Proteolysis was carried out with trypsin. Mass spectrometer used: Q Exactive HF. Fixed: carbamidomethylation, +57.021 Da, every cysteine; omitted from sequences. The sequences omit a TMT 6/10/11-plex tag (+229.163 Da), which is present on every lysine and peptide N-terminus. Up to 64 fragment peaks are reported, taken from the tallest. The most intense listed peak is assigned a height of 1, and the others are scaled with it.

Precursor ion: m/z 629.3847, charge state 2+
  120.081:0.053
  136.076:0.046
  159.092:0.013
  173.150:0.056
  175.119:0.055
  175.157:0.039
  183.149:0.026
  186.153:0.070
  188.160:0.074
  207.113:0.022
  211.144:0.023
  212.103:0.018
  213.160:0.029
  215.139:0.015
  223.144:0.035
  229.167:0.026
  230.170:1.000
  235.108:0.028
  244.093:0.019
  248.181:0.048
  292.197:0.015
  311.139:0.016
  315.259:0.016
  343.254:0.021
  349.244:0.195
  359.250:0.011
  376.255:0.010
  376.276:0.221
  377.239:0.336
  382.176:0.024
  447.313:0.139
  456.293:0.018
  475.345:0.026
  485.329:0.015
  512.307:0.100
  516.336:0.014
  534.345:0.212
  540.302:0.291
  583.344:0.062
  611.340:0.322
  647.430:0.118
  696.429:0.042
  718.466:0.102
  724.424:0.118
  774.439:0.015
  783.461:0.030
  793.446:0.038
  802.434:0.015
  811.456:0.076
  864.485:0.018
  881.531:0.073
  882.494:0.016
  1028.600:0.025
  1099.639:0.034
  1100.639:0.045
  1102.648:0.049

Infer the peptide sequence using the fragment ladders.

Neutral precursor mass: 1256.755 Da, from m/z 629.3847 at charge 2+.

y series, read from the C-terminus, starting from water plus a proton (19.018):
y1 376.276: +357.258 = K(+229.16)
y2 447.313: +71.037 = A
y3 534.345: +87.032 = S
y4 647.430: +113.085 = L/I
y5 718.466: +71.036 = A
y6 881.531: +163.065 = Y
Going from the last y ion to the whole peptide (MH+): 376.23 = F with the terminal +229.16

In the b series, reading runs from the N-terminus and begins at a proton (1.007):
b1 377.239: +376.232 = F with the terminal +229.16
b2 540.302: +163.063 = Y
b3 611.340: +71.038 = A
b4 724.424: +113.084 = L/I
b5 811.456: +87.032 = S
b6 882.494: +71.038 = A
From: last b ion; to: whole peptide (MH+ - H2O); difference: 357.26 = K(+229.16)

With a calculated mass of 1256.753 Da, FYALSAK is the matched peptide. The steps do not tell L from I, so the letters chosen there are not shown by the ladders.

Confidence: 99%
Fragment annotation: [(120.081, "imm F"), (136.076, "imm Y"), (207.113, "internal YA-CO"), (230.170, "intact tag"), (235.108, "internal YA"), (349.244, "a1"), (359.250, "y1-NH3"), (376.276, "y1"), (377.239, "b1"), (447.313, "y2"), (512.307, "a2"), (516.336, "y3-H2O"), (534.345, "y3"), (540.302, "b2"), (583.344, "a3"), (611.340, "b3"), (647.430, "y4"), (696.429, "a4"), (718.466, "y5"), (724.424, "b4"), (783.461, "a5"), (793.446, "b5-H2O"), (811.456, "b5"), (864.485, "b6-H2O"), (881.531, "y6"), (882.494, "b6")]